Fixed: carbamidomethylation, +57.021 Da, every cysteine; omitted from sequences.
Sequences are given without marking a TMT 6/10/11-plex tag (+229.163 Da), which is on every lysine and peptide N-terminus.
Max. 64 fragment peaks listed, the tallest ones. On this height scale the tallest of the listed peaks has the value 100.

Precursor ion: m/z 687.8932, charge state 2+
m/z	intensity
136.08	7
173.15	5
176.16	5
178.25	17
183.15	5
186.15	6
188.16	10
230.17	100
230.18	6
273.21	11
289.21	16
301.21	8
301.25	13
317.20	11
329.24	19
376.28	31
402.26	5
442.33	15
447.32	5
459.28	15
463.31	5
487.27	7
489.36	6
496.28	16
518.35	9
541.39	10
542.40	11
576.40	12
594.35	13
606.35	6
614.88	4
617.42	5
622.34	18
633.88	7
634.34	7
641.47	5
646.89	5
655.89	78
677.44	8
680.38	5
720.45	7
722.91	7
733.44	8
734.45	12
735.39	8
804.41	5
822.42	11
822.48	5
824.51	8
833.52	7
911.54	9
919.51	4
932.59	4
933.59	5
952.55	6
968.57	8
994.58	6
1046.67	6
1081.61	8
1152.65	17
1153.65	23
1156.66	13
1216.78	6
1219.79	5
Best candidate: SM[+15.9949]SFTSIK
Estimated probability: 0.90
Competing matches: none found
Mods: oxidation on M2 | Calculated monoisotopic mass: 1373.7630 Da | Intensity explained: 43% | Cleavages seen: 7 of 7 | Protein match: Putative cell wall binding repeat 2-containing protein (Dhaf_4483, B8FWI6) | Protein positions: 873-880 | Residues the ladder does not order: none
Fragment matches: 376.28 (y1+ +K), 489.36 (y2+ +I), 576.40 (y3+ +S), 677.44 (y4+ +T), 824.51 (y5+ +F), 911.54 (y6+ +S), 317.20 (b1+ +S), 994.58 (y7-CH4SO+), 487.27 (b3-CH4SO+), 634.34 (b4-CH4SO+), 735.39 (b5-CH4SO+), 822.42 (b6-CH4SO+), 289.21 (a1+), 655.89 (prec-CH4SO++), 230.17 (cleaved tag)

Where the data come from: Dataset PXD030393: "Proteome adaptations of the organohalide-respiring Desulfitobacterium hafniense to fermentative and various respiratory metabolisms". This sample is of Desulfitobacterium hafniense DCB-2 origin. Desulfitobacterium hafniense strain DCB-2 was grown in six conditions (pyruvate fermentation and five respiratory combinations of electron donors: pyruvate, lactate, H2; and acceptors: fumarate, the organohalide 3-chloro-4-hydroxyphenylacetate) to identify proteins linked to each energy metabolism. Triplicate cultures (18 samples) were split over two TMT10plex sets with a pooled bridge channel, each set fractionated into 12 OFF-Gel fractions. Recorded for this sample: strain: DCB-2; material: cells; extract: OFF-Gel peptide fraction; fraction: 12. The sample was digested using trypsin. Recorded with HCD fragmentation (instrument: Orbitrap Fusion Lumos).